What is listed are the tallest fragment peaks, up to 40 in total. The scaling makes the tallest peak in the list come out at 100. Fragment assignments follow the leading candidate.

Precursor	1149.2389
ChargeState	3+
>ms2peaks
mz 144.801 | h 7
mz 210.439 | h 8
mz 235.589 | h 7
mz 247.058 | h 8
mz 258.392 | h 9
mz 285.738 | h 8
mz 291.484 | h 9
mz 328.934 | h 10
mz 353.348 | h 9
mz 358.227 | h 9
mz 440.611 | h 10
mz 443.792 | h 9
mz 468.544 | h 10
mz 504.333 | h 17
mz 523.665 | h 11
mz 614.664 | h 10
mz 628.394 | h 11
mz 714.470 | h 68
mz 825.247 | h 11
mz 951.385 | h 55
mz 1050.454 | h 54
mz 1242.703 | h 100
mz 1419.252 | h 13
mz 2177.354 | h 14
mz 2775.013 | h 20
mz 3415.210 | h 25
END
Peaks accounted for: 358.23 b1 | 504.33 y2 | 714.47 y4 | 951.39 b6 | 1050.45 b7 | 1242.70 y9
Match: [+229.1629]-QC[+57.0215]GC[+57.0215]SEVYLDC[+57.0215]LQTFLPALSC[+57.0215]PLQK[+229.1629]
Conf.: fairly high, 90%
Modifications: a TMT 6/10/11-plex tag on the N-terminus, carbamidomethylation on C2, carbamidomethylation on C4, carbamidomethylation on C11, carbamidomethylation on C21 and a TMT 6/10/11-plex tag on K25 | Precursor error: -0.2 ppm | Organism: Homo sapiens | Residues whose order the peaks leave open: C2-E6, Y8-L16, P17-C21, P22-L23, Q24-K25

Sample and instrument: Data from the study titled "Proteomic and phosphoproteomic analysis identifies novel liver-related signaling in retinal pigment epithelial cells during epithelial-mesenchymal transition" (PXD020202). Sample organism: Homo sapiens. Recorded for this sample: strain: hiPSC-derived retinal pigment epithelium (from IMR-90 fibroblast iPSCs); material: cells. Peptides were generated by digestion with trypsin. Spectra were acquired on Q Exactive. Peaks come from MaxQuant's processed lists, in which most multiply charged fragments are given as 1+.